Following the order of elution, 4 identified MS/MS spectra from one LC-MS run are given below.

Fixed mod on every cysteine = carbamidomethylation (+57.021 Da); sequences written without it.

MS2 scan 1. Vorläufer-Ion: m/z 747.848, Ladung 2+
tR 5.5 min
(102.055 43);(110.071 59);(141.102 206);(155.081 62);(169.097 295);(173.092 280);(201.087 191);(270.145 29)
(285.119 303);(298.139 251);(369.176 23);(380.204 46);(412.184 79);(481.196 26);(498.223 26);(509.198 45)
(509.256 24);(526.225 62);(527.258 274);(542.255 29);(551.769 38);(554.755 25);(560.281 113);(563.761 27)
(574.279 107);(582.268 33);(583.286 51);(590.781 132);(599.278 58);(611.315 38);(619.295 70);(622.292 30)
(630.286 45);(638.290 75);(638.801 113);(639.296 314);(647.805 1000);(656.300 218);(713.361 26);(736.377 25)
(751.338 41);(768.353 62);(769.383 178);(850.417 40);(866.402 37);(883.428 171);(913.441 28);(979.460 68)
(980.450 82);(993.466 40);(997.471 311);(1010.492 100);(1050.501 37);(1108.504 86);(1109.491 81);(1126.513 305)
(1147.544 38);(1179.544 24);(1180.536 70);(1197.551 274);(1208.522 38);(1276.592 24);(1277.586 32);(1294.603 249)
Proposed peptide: AEPAENNLEK(gg)HE
Conf.: 0.90
Share of listed intensity explained: 81% | Protein match: Aquaporin-9 (Aqp9, Q9JJJ3)
Labelled peaks:
102.055 → imm. E
110.071 → imm. H
141.102 → PA-CO internal
169.097 → PA internal
173.092 → a2
201.087 → b2
270.145 → a3
285.119 → y2
298.139 → b3
369.176 → b4
380.204 → K(gg)H internal
412.184 → PAEN internal
498.223 → b5
526.225 → PAENN internal
527.258 → y3
554.755 → y8-H2O++
563.761 → y8++
599.278 → y9++
638.290 → y4-H2O
638.801 → y10-H2O++
639.296 → y10-NH3++
647.805 → y10++
656.300 → y4
769.383 → y5
866.402 → y6-NH3
883.428 → y6
979.460 → y7-H2O
980.450 → y7-NH3
997.471 → y7
1108.504 → y8-H2O
1109.491 → y8-NH3
1126.513 → y8
1179.544 → y9-H2O
1197.551 → y9
1276.592 → y10-H2O
1277.586 → y10-NH3
1294.603 → y10

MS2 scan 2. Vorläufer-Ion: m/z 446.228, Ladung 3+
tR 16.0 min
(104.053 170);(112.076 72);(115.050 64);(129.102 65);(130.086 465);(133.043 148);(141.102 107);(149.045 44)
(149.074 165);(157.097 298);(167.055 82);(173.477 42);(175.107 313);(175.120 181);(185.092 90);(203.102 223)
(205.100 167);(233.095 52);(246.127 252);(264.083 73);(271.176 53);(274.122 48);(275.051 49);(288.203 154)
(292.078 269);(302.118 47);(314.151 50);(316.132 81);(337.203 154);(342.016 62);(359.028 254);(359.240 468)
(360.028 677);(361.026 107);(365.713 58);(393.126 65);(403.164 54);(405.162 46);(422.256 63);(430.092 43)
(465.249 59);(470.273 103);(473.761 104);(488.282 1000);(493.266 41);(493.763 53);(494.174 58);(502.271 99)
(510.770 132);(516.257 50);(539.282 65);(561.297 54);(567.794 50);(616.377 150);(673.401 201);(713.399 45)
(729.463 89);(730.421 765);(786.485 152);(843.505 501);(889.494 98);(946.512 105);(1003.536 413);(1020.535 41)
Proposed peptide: TTMCIK(gg)EALR
Conf.: 0.99
Share of listed intensity explained: 60%
Labelled peaks:
104.053 → imm. M
133.043 → imm. C(cam)
175.107 → a2
175.120 → y1
185.092 → b2-H2O
203.102 → b2
205.100 → TM-CO internal
233.095 → TM internal
246.127 → CI-CO internal
264.083 → MC-CO internal
271.176 → y2-NH3
274.122 → CI internal
288.203 → y2
292.078 → MC internal
316.132 → b3-H2O
359.240 → y3
365.713 → y5++
393.126 → TMC internal
405.162 → MCI internal
422.256 → y6++
470.273 → y4-H2O
488.282 → y4
493.266 → y7-H2O++
493.763 → y7-NH3++
494.174 → b4
502.271 → y7++
516.257 → CIK(gg) internal
567.794 → y8++
713.399 → y5-NH3
730.421 → y5
843.505 → y6
1003.536 → y7

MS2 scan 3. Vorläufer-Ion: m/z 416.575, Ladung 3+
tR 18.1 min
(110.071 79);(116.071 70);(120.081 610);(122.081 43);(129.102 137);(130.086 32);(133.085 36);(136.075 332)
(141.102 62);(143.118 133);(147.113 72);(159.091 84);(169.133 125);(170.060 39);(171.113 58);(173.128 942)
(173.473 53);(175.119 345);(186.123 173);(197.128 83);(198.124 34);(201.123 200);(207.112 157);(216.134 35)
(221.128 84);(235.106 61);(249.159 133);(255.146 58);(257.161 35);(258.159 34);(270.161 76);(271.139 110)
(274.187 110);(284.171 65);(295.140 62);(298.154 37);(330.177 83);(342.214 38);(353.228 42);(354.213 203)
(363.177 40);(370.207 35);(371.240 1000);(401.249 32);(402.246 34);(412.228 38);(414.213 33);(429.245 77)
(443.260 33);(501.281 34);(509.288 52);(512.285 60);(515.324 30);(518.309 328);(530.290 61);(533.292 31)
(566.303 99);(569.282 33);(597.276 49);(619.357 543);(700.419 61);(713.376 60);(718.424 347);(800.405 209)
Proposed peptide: SLSK(gg)VTFPVR
Conf.: 0.99
Share of listed intensity explained: 66%
Labelled peaks:
120.081 → imm. F
169.133 → PV-CO internal
173.128 → a2
175.119 → y1
186.123 → y3++
197.128 → PV internal
201.123 → b2
257.161 → y2-NH3
274.187 → y2
330.177 → SK(gg) internal
342.214 → K(gg)V internal
353.228 → y3-H2O
354.213 → y3-NH3
371.240 → y3
429.245 → SK(gg)V internal
443.260 → LSK(gg) internal
501.281 → y4-NH3
512.285 → b4-H2O
518.309 → y4
530.290 → b4
619.357 → y5
700.419 → y6-H2O
713.376 → b6-NH3
718.424 → y6

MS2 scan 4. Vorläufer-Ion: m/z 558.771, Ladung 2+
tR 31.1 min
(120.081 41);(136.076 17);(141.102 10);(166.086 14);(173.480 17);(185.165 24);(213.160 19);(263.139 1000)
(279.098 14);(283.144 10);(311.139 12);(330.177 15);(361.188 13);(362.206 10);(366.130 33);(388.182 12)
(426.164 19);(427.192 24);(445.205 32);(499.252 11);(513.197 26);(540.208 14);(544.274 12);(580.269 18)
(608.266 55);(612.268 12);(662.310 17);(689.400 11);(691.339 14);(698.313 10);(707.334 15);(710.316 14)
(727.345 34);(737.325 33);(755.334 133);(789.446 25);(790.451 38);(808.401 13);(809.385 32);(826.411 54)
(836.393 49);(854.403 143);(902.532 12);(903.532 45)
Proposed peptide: K(gg)SDYFVPF
Conf.: 0.99
Share of listed intensity explained: 82%
Labelled peaks:
120.081 → imm. F
136.076 → imm. Y
166.086 → y1
263.139 → y2
279.098 → DY internal
283.144 → YF-CO internal
311.139 → YF internal
330.177 → b2
362.206 → y3
366.130 → SDY internal
426.164 → DYF internal
427.192 → b3-H2O
445.205 → b3
513.197 → SDYF internal
580.269 → a4
608.266 → b4
727.345 → a5
737.325 → b5-H2O
755.334 → b5
826.411 → a6
836.393 → b6-H2O
854.403 → b6

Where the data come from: Source species: Mus musculus. Conditions of this sample: material: liver tissue; health: tumour-adjacent tissue. Proteolytic enzyme: trypsin. Data were collected with HCD fragmentation on Orbitrap Fusion.